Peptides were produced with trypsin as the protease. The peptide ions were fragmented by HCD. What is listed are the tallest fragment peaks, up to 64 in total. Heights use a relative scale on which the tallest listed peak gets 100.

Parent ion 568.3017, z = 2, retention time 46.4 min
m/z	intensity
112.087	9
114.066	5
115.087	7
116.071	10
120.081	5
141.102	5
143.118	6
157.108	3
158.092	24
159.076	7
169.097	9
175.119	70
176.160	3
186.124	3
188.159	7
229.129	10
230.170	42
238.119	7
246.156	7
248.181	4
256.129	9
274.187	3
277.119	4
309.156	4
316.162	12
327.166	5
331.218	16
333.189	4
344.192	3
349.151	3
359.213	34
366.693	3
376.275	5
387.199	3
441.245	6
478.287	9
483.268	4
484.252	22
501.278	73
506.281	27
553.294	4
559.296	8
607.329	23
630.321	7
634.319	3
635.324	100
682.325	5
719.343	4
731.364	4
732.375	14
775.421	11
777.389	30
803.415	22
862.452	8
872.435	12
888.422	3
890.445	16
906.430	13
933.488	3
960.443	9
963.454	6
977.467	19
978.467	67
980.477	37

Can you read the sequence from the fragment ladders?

A neutral mass of 1134.589 Da follows from the precursor at m/z 568.3017 with charge 2+.

We read the y series from the C-terminus, starting from water plus a proton (19.018):
y1 175.119: +156.101 = R
y2 246.156: +71.037 = A
y3 333.189: +87.033 = S
y5 501.278: +168.089 = a gap that could be A + P
y6 630.321: +129.043 = E
y7 777.389: +147.068 = F
Last y ion to MH+: 358.21 = E with the terminal +229.16

The b ions, taken from the N-terminus, build up from a proton (1.007):
b1 359.213: +358.206 = E with the terminal +229.16
b2 506.281: +147.068 = F
b3 635.324: +129.043 = E
b4 732.375: +97.051 = P
b5 803.415: +71.040 = A
b6 890.445: +87.030 = S
MH+ - H2O - last b ion: 227.14 = a gap that could be A + R, or L/I + N, or Q + V

Spectrum assigned to (+229.16)-EFEPASAR (calc. 1134.587 Da).

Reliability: 99%
Peak labels: 112.087 (imm(R-NH3)), 120.081 (imm(F)), 141.102 (PA-CO internal), 157.108 (y1-H2O), 158.092 (y1-NH3), 159.076 (AS internal), 169.097 (PA internal), 175.119 (y1), 229.129 (y2-NH3), 230.170 (intact tag), 238.119 (PAS-H2O internal), 246.156 (y2), 256.129 (PAS internal), 277.119 (FE internal), 316.162 (y3-NH3), 327.166 (PASA internal), 331.218 (a1), 333.189 (y3), 359.213 (b1), 387.199 (y4-NH3), 478.287 (a2), 483.268 (y5-H2O), 484.252 (y5-NH3), 501.278 (y5), 506.281 (b2), 559.296 (p-H2O(2+)), 607.329 (a3), 630.321 (y6), 635.324 (b3), 732.375 (b4), 775.421 (a5), 777.389 (y7), 803.415 (b5), 862.452 (a6), 872.435 (b6-H2O), 890.445 (b6)